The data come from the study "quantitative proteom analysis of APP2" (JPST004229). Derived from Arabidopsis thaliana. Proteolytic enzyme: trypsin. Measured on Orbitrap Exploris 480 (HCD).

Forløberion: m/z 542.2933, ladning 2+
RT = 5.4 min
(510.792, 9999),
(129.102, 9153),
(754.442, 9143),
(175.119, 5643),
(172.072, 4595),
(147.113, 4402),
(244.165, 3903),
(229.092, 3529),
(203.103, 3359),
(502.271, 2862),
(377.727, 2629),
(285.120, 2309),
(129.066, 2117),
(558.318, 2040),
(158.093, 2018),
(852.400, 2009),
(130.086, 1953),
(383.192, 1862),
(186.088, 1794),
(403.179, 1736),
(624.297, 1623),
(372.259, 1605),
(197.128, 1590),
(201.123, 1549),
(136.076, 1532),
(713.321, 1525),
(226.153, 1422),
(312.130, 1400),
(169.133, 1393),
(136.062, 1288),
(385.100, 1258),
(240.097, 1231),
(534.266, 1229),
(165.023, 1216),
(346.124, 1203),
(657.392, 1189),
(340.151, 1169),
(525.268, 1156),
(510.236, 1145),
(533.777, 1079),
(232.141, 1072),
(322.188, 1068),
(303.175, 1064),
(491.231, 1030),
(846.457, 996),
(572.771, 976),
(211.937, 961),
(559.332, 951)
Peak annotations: 147.113 -> y(1) +K, 244.165 -> y(2) +P, 372.259 -> y(3) +K, 558.318 -> y(5) +AD, 657.392 -> y(6) +V, 754.442 -> y(7) +P, 377.727 -> y(7)++, 172.072 -> b(2) +NG, 229.092 -> b(3) +G, 129.102 -> y(1)-H2O, 130.086 -> y(1)-NH3, 226.153 -> y(2)-H2O, 312.130 -> b(4)-H2O, 533.777 -> parent-NH3++, 383.192 -> int(PVAD)
Proposed peptide: NGGTPVADKPK - 0.99
Precursor error: +0.0 ppm | Bonds covered: 8 of 10 | Measured neutral mass: 1082.572 Da